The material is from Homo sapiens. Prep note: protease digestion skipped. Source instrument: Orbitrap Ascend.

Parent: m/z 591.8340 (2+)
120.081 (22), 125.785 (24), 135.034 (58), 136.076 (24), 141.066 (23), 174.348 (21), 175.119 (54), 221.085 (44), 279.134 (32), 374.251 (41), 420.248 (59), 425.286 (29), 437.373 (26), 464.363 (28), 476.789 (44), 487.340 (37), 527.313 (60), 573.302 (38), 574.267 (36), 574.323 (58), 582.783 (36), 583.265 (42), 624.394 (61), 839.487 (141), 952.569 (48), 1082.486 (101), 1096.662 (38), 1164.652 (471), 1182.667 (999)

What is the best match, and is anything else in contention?
ETISQHIAKR
Conf.: high, 99%

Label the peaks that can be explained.
y1 (175.119) | y3 (374.251) | y7++ (420.248) | y8++ (476.789) | y4 (487.340) | y9++ (527.313) | y5 (624.394) | y7 (839.487) | y8 (952.569) | precursor (1182.667)

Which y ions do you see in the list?
y1, y3, y4, y5, y7, y8 and y9.

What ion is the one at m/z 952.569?
The m/z 952.569 peak is y8, meaning the last 8 residues (ISQHIAKR), charge 1+.